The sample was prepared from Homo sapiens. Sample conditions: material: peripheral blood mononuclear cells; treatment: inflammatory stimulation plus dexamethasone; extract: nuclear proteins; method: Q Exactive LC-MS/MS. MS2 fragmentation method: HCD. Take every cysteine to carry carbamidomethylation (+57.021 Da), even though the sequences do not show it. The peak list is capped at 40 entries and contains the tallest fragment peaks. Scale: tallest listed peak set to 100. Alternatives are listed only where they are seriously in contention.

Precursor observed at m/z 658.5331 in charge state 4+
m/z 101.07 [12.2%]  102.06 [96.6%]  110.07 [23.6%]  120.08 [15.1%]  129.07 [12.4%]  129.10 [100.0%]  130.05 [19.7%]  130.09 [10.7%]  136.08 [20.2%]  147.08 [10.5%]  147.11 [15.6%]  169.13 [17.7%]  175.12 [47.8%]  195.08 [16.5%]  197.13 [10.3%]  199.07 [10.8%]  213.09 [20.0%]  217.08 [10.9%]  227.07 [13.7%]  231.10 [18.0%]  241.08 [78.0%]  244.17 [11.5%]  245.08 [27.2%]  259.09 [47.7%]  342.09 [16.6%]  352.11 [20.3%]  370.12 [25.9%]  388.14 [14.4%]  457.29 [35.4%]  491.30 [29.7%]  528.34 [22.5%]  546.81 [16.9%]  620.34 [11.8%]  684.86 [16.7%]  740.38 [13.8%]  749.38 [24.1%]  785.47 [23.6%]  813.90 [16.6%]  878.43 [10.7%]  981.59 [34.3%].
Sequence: EDDEEEEEEEEEEPVKEAPGKR (very high)
Calculated mass: 2630.0991 Da
Intensity explained: 66%
Species: Homo sapiens
Measured neutral mass: 2630.103 Da
Annotation:
* 175.12 = y1+
* 457.29 = y4+
* 785.47 = y7+
* 981.59 = y9+
* 491.30 = y9++
* 620.34 = y11++
* 684.86 = y12++
* 749.38 = y13++
* 813.90 = y14++
* 878.43 = y15++
* 245.08 = b2+
* 546.81 = y10-H2O++
* 740.38 = y13-H2O++
* 227.07 = b2-H2O+
* 342.09 = b3-H2O+
* 102.06 = a1+
* 217.08 = a2+
* 169.13 = internal-PV-CO
* 197.13 = internal-PV
* 231.10 = internal-EE-CO
* 241.08 = internal-EE-H2O
* 259.09 = internal-EE
* 370.12 = internal-EEE-H2O
* 388.14 = internal-EEE